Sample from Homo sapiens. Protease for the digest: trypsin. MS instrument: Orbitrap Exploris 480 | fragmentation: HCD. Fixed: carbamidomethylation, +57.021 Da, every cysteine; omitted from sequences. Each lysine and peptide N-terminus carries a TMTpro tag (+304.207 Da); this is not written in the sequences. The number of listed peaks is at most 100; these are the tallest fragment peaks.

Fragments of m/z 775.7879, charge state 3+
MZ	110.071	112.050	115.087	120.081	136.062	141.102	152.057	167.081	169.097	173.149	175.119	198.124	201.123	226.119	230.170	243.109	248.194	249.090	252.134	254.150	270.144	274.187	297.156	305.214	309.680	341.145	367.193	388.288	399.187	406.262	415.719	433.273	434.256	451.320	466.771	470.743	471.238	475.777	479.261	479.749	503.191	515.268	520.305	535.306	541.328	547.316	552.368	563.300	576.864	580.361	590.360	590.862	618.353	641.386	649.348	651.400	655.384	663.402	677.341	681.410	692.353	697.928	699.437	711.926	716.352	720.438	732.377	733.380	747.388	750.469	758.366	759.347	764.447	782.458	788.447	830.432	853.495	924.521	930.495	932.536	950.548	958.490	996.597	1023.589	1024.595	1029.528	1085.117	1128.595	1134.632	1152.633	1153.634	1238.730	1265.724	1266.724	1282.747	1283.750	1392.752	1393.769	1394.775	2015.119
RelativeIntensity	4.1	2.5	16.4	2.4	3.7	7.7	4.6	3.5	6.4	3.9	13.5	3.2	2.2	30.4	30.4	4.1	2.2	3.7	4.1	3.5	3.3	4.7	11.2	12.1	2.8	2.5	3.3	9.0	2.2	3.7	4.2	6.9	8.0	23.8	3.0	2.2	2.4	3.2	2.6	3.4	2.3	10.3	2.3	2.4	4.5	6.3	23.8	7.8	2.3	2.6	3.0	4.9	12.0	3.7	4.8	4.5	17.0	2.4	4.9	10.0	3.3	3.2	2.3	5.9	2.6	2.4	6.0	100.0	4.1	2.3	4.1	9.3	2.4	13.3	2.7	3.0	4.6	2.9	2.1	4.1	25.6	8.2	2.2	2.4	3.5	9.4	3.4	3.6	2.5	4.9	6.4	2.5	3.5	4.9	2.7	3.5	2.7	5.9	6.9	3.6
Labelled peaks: 305.21 = whole tag, 406.26 = a1, 434.26 = b1, 451.32 = y1, 466.77 = y6-H2O++, 475.78 = y6++, 535.31 = a2, 563.30 = b2, 580.36 = y2, 651.40 = y3, 747.39 = b4, 750.47 = y4, 788.45 = b9++, 932.54 = y6-H2O, 950.55 = y6
Potential peptides:
1. EEPSPVKAEVAEK, probability 90%
Precursor mass error: +0.4 ppm; Matched intensity: 16%; Species: Homo sapiens; Stretches of unproven order: P3-S4, P5-K7, A8-E9